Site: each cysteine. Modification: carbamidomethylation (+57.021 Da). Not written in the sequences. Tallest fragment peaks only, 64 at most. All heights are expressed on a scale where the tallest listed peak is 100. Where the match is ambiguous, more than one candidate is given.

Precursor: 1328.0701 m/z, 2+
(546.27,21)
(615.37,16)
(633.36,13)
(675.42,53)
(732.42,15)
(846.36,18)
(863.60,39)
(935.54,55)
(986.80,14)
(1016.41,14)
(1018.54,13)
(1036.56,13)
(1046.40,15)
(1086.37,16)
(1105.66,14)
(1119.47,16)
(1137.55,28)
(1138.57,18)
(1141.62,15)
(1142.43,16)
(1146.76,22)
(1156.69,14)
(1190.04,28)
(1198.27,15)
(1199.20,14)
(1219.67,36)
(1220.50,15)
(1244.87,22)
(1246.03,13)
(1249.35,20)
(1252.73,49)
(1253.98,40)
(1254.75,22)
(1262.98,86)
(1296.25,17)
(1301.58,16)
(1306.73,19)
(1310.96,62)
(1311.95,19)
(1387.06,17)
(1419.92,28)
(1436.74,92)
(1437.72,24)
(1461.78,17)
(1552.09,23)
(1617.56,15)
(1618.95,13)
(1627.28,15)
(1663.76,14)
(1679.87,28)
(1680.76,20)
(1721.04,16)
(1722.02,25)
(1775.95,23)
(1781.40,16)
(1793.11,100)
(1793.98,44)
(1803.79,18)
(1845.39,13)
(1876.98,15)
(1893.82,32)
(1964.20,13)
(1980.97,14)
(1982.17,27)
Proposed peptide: CRNDEPYTTDAINEITEQMNQL [0.99]
Modified residues: only the fixed ones; Molecular formula: C108H171N31O43S2; Precursor mass error: -12.5 ppm; Explained intensity: 57%; Backbone bonds with an ion: 13 of 21; Residues the ladder does not order: C1-D4, P6-Y7, A11-I12, Q18-Q21
Explained peaks:
633.36  y5
863.60  y7
1105.66  y9
1219.67  y10
1721.04  y15
1980.97  y17
546.27  b4
675.42  b5
935.54  b7
1036.56  b8
1137.55  b9
1252.73  b10
1436.74  b12
1679.87  b14
1793.11  b15
1893.82  b16
1262.98  b21^2+
615.37  y5-H2O
1018.54  b8-H2O
1119.47  b9-H2O
1306.73  b11-NH3
1775.95  b15-NH3
1876.98  b16-NH3
1138.57  b9 M+1
1220.50  y10 M+1
1437.72  b12 M+1
1680.76  b14 M+1
1793.98  b15 M+1

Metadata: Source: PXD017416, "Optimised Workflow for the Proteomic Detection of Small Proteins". The biological source of the sample is Bacillus subtilis subsp. subtilis str. 168. Conditions of this sample: strain: 168 trp+; material: cells (intracellular proteins); extract: Arg-C digest; method: LTQ Orbitrap Elite, CID. These are CID spectra. MS2 resolution: low (0.5 m/z tolerance).